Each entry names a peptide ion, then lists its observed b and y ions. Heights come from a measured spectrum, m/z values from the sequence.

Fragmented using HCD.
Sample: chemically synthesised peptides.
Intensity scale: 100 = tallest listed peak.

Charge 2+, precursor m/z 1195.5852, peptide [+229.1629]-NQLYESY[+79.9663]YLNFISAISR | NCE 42
175.1190	34	y1
262.1510	16	y2
344.2131	72	b1
375.2350	6	y3
446.2722	12	y4
472.2717	100	b2
533.3042	22	y5
585.3558	51	b3
646.3882	9	y6
748.4191	30	b4
793.4567	11	y7
877.4617	28	b5
907.4996	9	y8
964.4937	12	b6
1020.5837	7	y9
1183.6470	6	y10
1207.5234	9	b7
1370.5867	6	b8
1513.7086	3	y12

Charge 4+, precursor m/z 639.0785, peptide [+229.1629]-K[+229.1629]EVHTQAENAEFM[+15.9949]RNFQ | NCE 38
147.0764	54	y1
294.1448	9	y2
294.2177	4	b1 2+
318.2042	14	b4 3+
351.8867	23	b5 3+
358.7390	27	b2 2+
394.5729	71	b6 3+
408.2732	40	b3 2+
418.2520	48	b7 3+
429.7000	2	y6 2+
461.2662	44	b8 3+
476.8026	100	b4 2+
499.2805	50	b9 3+
522.9595	27	b10 3+
527.3265	61	b5 2+
564.2889	21	y4
587.4281	6	b1
591.3558	68	b6 2+
626.8743	39	b7 2+
691.3956	87	b8 2+
711.3243	17	y5
716.0421	4	b14 3+
716.4707	10	b2
748.4171	49	b9 2+
754.0563	4	b15 3+
783.9357	17	b10 2+
815.5391	11	b3
848.4570	10	b11 2+
858.3927	30	y6
952.5980	4	b4
987.4353	13	y7
1058.4724	4	y8

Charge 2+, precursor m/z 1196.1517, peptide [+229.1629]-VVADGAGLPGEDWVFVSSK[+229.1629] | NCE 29
329.2386	3	b1
376.2757	2	y1
428.3070	2	b2
463.3078	1	y2
499.3441	2	b3
550.3398	4	y3
614.3711	7	b4
649.4082	2	y4
671.3926	1	b5
742.4297	2	b6
796.4766	3	y5
799.4511	4	b7
912.5352	10	b8
1081.6244	3	y7
1196.6512	100	y8
1310.6790	2	b12
1479.7681	8	y11
1649.8737	1	y13
1777.9323	2	y15

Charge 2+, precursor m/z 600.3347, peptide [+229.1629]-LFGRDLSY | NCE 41
182.0812	61	y1
269.1132	42	y2
343.2543	78	b1
352.2263	22	b4 2+
409.7397	100	b5 2+
466.2818	8	b6 2+
490.3227	56	b2
509.7978	14	b7 2+
547.3442	44	b3
653.3253	6	y5
710.3468	19	y6
818.4722	8	b5
857.4152	53	y7

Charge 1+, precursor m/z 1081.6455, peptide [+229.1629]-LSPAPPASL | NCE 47
132.1019	5	y1
219.1339	18	y2
290.1711	6	y3
343.2543	100	b1
387.2238	22	y4
430.2863	76	b2
484.2766	18	y5
527.3391	6	b3
598.3762	5	b4

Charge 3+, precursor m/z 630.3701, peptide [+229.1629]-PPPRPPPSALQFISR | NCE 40
175.1190	84	y1
262.1510	11	y2
327.2230	24	b1
339.2184	37	b4 2+
375.2350	5	y3
387.7448	8	b5 2+
424.2757	9	b2
461.2613	3	y8 2+
509.7876	15	y9 2+
522.3035	12	y4
528.3136	10	b8 2+
558.3140	34	y10 2+
563.8322	38	b9 2+
606.8404	18	y11 2+
620.3742	45	b10 2+
650.3621	14	y5
677.4296	10	b4
684.4035	83	b11 2+
733.4174	6	y13 2+
757.9377	22	b12 2+
763.4461	13	y6
781.9437	29	y14 2+
814.4797	7	b13 2+
834.4832	19	y7
857.9957	33	b14 2+
921.5153	21	y8
1018.5680	66	y9
1055.6199	6	b8
1115.6207	42	y10
1126.6571	4	b9
1212.6736	100	y11
1239.7411	7	b10

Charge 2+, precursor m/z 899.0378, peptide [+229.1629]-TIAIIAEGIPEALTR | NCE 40
175.1190	33	y1
276.1666	7	y2
331.2179	73	b1
389.2507	5	y3
444.3019	52	b2
460.2878	36	y4
515.3391	100	b3
589.3304	1	y5
628.4232	60	b4
686.3832	25	y6
741.5072	29	b5
799.4672	4	y7
812.5443	13	b6
856.4887	32	y8
941.5869	9	b7
985.5313	8	y9
998.6083	19	b8
1056.5684	21	y10
1111.6924	4	b9
1169.6525	21	y11
1282.7366	11	y12
1353.7737	15	y13
1466.8577	8	y14

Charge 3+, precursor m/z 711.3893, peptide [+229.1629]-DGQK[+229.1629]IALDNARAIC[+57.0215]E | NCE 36
148.0604	4	y1
308.0911	45	y2
345.1971	51	b1
402.2186	8	b2
421.1751	3	y3
444.2712	47	b4 2+
500.8132	53	b5 2+
530.2772	10	b3
536.3318	60	b6 2+
592.8738	27	b7 2+
648.3134	4	y5
650.3873	100	b8 2+
707.4088	24	b9 2+
719.3505	7	y6
742.9273	15	b10 2+
801.9454	6	y12 2+
820.9778	3	b11 2+
833.3934	59	y7
856.4964	3	b12 2+
865.9747	3	y13 2+
894.4854	33	y14 2+
913.0385	2	b13 2+
948.4203	11	y8
1061.5044	11	y9
1132.5415	17	y10
1245.6256	5	y11

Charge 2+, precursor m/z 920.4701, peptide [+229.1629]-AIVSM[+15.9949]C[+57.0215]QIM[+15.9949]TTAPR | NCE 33
175.1190	7	y1
272.1717	27	y2
301.2073	93	b1
343.2088	13	y3
414.2914	100	b2
444.2565	20	y4
513.3598	73	b3
545.3042	13	y5
600.3918	27	b4
747.4272	7	b5
1035.5165	7	b7

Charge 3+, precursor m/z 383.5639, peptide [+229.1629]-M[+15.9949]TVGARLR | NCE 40
175.1190	50	y1
222.6557	2	y3 2+
258.1743	3	y4 2+
286.6850	8	y5 2+
288.2030	22	y2
336.2192	100	y6 2+
377.2056	8	b1
386.7430	28	y7 2+
444.3041	1	y3
478.2533	4	b2
515.3412	7	y4
572.3627	18	y5
671.4311	4	y6
772.4788	5	y7

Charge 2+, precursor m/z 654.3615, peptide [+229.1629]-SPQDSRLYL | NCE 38
132.1019	4	y1
295.1652	11	y2
317.2022	48	b1
450.7405	28	b6 2+
496.2640	4	y8 2+
507.2825	5	b7 2+
542.3136	12	b3
564.3504	2	y4
588.8141	14	b8 2+
651.3824	100	y5
657.3405	84	b4
744.3726	9	b5
766.4094	3	y6
894.4680	3	y7
991.5208	33	y8

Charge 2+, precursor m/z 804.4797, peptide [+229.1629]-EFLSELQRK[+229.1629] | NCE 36
359.2128	100	b1
376.2757	93	y1
387.2634	13	y4 2+
495.3007	6	y6 2+
506.2812	66	b2
532.3768	11	y2
551.8427	8	y7 2+
616.8455	27	b8 2+
619.3653	41	b3
625.3770	52	y8 2+
660.4354	12	y3
706.3973	24	b4
773.5195	44	y4
835.4399	47	b5
902.5621	15	y5
948.5240	21	b6
989.5941	52	y6
1076.5825	22	b7
1102.6782	43	y7
1232.6836	38	b8
1249.7466	70	y8

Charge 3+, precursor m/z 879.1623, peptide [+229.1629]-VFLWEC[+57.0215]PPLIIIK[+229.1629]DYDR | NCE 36
175.1190	70	y1
290.1459	4	y2
329.2386	68	b1
453.2092	66	y3
463.2507	3	y5 2+
476.3070	69	b2
519.7927	5	y6 2+
568.2361	15	y4
576.3347	8	y7 2+
589.3911	100	b3
632.8768	10	y8 2+
689.4188	2	y9 2+
737.9452	26	y10 2+
775.4704	61	b4
786.4716	100	y11 2+
866.4869	35	y12 2+
904.5130	95	b5
925.4941	18	y5
931.0082	12	y13 2+
1024.0479	23	y14 2+
1034.6252	4	b13 2+
1038.5781	31	y6
1064.5437	87	b6
1080.5898	11	y15 2+
1092.1388	20	b14 2+
1151.6622	44	y7
1154.1240	20	y16 2+
1231.1840	20	b16 2+
1264.7462	33	y8
1371.7333	7	b9
1377.8303	12	y9
1474.8831	39	y10
1484.8173	3	b10
1571.9358	40	y11
1731.9666	6	y12
1861.0090	4	y13